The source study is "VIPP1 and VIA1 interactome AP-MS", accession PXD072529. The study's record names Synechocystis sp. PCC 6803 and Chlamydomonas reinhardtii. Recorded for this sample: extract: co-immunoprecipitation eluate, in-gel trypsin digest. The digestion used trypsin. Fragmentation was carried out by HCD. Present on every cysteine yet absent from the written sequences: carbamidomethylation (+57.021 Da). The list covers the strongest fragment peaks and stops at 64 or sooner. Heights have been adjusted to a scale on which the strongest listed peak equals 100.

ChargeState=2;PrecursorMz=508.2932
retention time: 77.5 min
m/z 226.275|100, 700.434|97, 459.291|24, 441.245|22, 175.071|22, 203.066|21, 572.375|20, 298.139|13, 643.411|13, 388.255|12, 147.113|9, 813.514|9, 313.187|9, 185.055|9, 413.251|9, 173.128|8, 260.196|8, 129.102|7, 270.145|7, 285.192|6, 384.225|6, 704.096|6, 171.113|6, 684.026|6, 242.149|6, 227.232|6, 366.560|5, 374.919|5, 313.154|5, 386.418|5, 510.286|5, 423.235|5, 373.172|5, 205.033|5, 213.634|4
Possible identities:
1. DSLGALAGAIK [0.99]
Mods: none | Theoretical neutral mass: 1014.5710 Da | Error: +0.9 ppm | Share of listed intensity explained: 57% | Cleavages seen: 8 of 10 | From protein: Elongation factor 3 (CHLRE_04g222700v5, A8ISZ1) | Species: Chlamydomonas reinhardtii | Measured neutral mass: 1014.572 Da | Residues the ladder does not order: D1-S2, G8-A9
Fragment annotation: y1+ +K 147.113, y2+ +I 260.196, y4+ +GA 388.255, y5+ +A 459.291, y6+ +L 572.375, y7+ +A 643.411, y8+ +G 700.434, y9+ +L 813.514, b2+ +DS 203.066, b4+ +LG 373.172, y1-H2O+ 129.102, b2-H2O+ 185.055, b3-H2O+ 298.139, a2+ 175.071, int(LG) 171.113, int(LGA) 242.149, int(GALA) 313.187